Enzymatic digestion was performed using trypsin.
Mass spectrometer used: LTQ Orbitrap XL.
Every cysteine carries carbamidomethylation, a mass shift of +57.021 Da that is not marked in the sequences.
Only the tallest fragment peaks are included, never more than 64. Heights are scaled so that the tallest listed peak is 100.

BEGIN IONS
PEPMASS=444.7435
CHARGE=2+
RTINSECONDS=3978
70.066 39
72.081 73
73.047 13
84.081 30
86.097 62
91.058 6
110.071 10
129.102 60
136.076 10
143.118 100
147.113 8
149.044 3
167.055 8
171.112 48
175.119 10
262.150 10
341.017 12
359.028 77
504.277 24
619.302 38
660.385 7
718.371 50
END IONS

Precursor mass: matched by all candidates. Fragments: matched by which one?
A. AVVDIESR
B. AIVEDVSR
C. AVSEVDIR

The peptide is AVVDIESR (A). Matching b and y ions: 6 for A, 2 for B and 3 for C.

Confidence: 0.99
Peak identities: 175.12 is y1 +R; 262.15 is y2 +S; 504.28 is y4 +IE; 619.30 is y5 +D; 718.37 is y6 +V; 171.11 is b2 +AV; 143.12 is a2; 72.08 is imm(V); 86.10 is imm(L/I)